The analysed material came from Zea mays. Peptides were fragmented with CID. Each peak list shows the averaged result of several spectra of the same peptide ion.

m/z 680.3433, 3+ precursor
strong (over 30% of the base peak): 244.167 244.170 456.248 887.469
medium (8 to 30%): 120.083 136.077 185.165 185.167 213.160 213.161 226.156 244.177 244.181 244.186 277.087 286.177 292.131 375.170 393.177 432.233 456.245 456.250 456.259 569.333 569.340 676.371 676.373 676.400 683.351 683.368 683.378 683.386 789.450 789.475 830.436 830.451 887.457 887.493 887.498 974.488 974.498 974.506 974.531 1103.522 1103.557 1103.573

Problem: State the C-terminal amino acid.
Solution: Lysine [K].

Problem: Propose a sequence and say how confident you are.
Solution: {"LVYQTALM[Oxidation]ESGFNLPDPK": "99%"}

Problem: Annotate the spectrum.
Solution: y2 (244.167), y4 (456.245), y5 (569.333), y6 (683.368), y7 (830.436), y8 (887.457), y9 (974.498), y10 (1103.522), b2 (213.160), b6 (676.371), b7 (789.450), y2-H2O (226.156), a2 (185.165), TAL internal (286.177), SGF internal (292.131), YQT-H2O internal (375.170), YQT internal (393.177), F immonium (120.083), Y immonium (136.077)

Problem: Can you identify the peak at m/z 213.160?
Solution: The signal at m/z 213.160 is annotated b2: the first 2 residues (LV), charge 1+.

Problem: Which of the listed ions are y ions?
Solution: y2, y4, y5, y6, y7, y8, y9 and y10.

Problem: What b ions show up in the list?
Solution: b2, b6 and b7.